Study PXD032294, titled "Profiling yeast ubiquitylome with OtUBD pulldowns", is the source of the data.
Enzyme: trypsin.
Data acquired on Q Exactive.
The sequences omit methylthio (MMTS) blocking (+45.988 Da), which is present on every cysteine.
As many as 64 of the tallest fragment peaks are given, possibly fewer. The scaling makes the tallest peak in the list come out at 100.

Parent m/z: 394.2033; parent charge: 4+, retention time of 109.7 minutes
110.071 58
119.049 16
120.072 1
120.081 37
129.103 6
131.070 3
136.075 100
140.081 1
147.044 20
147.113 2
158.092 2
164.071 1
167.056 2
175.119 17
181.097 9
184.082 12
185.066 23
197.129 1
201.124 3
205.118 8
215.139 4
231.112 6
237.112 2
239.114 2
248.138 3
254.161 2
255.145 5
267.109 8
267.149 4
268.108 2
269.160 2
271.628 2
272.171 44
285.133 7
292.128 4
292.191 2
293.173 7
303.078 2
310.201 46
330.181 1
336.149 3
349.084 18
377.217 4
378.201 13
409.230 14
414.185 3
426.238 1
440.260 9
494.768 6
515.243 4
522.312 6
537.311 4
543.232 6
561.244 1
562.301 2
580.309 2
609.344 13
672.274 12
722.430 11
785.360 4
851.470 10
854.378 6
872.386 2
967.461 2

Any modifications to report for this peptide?
Nope.

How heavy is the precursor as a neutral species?
Multiplying (m/z − 1.00728) by 4 gives a neutral mass of 1572.784 Da.

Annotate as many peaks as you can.
175.119 -> y1 +R, 272.171 -> y2 +P, 409.230 -> y3 +H, 205.118 -> y3++, 522.312 -> y4 +L, 609.344 -> y5 +S, 722.430 -> y6 +L, 851.470 -> y7 +E, 426.238 -> y7++, 494.768 -> y8++ +H, 330.181 -> y8+++, 292.128 -> b2 +YQ, 158.092 -> y1-NH3, 254.161 -> y2-H2O, 255.145 -> y2-NH3, 201.124 -> LS internal, 239.114 -> HE-CO internal, 267.109 -> HE internal, 285.133 -> FH internal, 561.244 -> FFHE internal, 110.071 -> immonium H, 120.081 -> immonium F, 136.075 -> immonium Y

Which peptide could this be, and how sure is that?
* YQFFHELSLHPR, probability 99%

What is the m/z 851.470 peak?
The annotation at m/z 851.470 is y7, which stands for the last 7 residues (ELSLHPR), charge 1+.

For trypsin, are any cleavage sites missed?
Missed cleavages: none.

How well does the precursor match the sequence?
Calculated m/z: 394.2032; error: +0.2 ppm.